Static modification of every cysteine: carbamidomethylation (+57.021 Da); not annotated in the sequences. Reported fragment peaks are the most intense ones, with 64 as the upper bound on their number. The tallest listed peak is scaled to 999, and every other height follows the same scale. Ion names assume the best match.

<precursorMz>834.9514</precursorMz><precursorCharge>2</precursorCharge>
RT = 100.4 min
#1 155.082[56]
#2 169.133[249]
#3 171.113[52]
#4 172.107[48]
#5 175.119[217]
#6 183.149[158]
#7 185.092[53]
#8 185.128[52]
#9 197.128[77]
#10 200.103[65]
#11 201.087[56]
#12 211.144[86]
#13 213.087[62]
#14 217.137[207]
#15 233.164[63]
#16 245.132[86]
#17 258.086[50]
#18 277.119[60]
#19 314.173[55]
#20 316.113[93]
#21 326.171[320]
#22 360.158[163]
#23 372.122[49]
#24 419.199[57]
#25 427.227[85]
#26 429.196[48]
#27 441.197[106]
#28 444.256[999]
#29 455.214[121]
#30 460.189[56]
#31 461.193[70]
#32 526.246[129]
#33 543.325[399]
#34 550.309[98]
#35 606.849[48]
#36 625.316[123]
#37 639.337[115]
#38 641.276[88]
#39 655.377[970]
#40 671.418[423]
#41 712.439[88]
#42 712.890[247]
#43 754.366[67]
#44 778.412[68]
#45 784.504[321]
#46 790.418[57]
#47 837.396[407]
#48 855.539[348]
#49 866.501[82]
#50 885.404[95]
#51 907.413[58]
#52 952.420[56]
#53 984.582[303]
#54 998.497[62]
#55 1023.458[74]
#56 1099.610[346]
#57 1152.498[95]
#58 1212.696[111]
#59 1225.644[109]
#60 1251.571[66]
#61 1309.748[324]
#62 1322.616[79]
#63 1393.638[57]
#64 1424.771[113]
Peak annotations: [(175.119, "y1 +R"), (444.256, "y4 +PAT"), (543.325, "y5 +V"), (671.418, "y6 +K"), (784.504, "y7 +L"), (855.539, "y8 +A"), (984.582, "y9 +E"), (1099.610, "y10 +D"), (550.309, "y10^2"), (1212.696, "y11 +L"), (606.849, "y11^2"), (1309.748, "y12 +P"), (655.377, "y12^2"), (1424.771, "y13 +D"), (712.890, "y13^2"), (778.412, "y14^2 +M"), (245.132, "b2 +LM"), (360.158, "b3 +D"), (885.404, "b8"), (1225.644, "b11 +LKV"), (427.227, "y4-NH3"), (217.137, "a2"), (169.133, "int. VP-CO"), (183.149, "int. PL-CO"), (185.092, "int. DP-CO"), (185.128, "int. AL"), (197.128, "int. VP"), (201.087, "int. EA"), (211.144, "int. PL"), (213.087, "int. DP"), (314.173, "int. EAL"), (316.113, "int. DEA"), (326.171, "int. DPL"), (429.196, "int. LDEA"), (441.197, "int. DPLD"), (455.214, "int. PLDE"), (639.337, "int. PLDEAL")]
Putative peptide: LMDPLDEALKVPATR
Certainty: confident, 99%
Not ruled out: none found
Modified residues: none; Elemental formula: C73H125N19O23S; Monoisotopic mass: 1667.8916 Da; Precursor mass error: -2.0 ppm; Bond coverage: 12 of 14; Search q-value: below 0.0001; Observed mass: 1667.888 Da; Order taken from the database: P12-T14
Looks chimeric with: QASNAGPVAELAAAVEADPDNHQAR (3+, m/z 834.74): b2 200.103, y5 625.316, y7 837.396, y8 952.420, y9 1023.458, y10 1152.498, y11 1251.571, y12 1322.616, y13 1393.638

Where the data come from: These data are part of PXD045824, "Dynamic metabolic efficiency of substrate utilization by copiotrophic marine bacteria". Organisms in this study: Alteromonas macleodii and Ruegeria pomeroyi DSS-3. Recorded for this sample: strain: DSS-3; material: cells; medium: glucose + acetate. The proteins had been digested by trypsin. Measured on Orbitrap Fusion.